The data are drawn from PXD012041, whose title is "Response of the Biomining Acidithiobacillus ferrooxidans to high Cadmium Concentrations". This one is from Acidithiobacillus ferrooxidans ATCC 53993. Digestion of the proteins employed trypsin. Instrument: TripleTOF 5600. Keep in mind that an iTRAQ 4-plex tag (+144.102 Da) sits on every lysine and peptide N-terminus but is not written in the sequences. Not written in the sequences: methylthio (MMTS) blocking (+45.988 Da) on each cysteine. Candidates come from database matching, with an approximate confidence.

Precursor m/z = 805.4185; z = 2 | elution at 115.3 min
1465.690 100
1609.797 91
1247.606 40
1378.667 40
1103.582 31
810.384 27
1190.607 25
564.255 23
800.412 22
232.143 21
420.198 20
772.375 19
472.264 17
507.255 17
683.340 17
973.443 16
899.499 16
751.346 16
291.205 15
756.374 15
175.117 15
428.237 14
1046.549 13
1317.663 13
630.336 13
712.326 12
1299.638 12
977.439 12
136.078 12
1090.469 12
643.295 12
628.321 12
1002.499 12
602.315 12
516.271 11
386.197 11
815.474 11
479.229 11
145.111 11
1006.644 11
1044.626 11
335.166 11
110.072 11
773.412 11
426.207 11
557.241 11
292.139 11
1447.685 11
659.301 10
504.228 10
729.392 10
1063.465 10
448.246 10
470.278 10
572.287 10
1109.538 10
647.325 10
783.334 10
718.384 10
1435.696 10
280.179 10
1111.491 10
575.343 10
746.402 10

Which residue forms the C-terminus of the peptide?
Arginine, i.e. R.

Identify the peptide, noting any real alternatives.
SMGSGFVYYVSLR
Conf.: 0.90
Runners-up: none close

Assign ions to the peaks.
Y immonium at 136.08; y1 at 175.12; b1 at 232.14; b3 at 420.20; b5 at 564.26; y6 at 800.41; b7 at 810.38; y7 at 899.50; b8 at 973.44; y8 at 1046.55; y9 at 1103.58; y10 at 1190.61; y11 at 1247.61; y12 at 1378.67; b12 at 1435.70; precursor at 1609.80